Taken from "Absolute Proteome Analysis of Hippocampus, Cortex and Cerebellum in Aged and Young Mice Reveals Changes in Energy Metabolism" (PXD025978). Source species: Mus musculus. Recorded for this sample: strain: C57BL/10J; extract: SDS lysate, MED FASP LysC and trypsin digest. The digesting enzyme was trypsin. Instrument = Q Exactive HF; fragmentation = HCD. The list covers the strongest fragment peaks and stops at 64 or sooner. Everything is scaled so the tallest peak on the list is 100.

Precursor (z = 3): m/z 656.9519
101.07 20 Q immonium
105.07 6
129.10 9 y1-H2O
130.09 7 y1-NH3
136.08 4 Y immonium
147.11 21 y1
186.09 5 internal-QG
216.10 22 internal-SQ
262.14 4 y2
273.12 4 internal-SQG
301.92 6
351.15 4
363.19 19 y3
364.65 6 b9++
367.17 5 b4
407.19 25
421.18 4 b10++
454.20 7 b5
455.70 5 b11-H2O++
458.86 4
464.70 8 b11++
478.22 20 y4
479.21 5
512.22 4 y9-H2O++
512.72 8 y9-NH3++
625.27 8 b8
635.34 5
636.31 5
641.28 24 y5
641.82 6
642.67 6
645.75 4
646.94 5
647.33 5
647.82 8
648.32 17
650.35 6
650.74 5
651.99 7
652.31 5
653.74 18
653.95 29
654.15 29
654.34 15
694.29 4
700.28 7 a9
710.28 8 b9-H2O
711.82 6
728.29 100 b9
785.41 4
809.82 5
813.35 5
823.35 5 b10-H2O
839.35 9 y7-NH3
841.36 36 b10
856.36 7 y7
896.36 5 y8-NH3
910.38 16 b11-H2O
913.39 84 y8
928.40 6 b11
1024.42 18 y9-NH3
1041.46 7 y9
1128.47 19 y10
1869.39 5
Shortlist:
- ATGHSGGGCISQGQSYDTDK (high, 99%)
Mods: none; Formula: C78H121N25O33S; Precursor mass error: +3.0 ppm; Source protein: Ketosamine-3-kinase (Fn3krp, Q8K274); Protein's organism: Mus musculus; Observed mass: 1967.834 Da; Order taken from the database: A1-H4, Q14-S15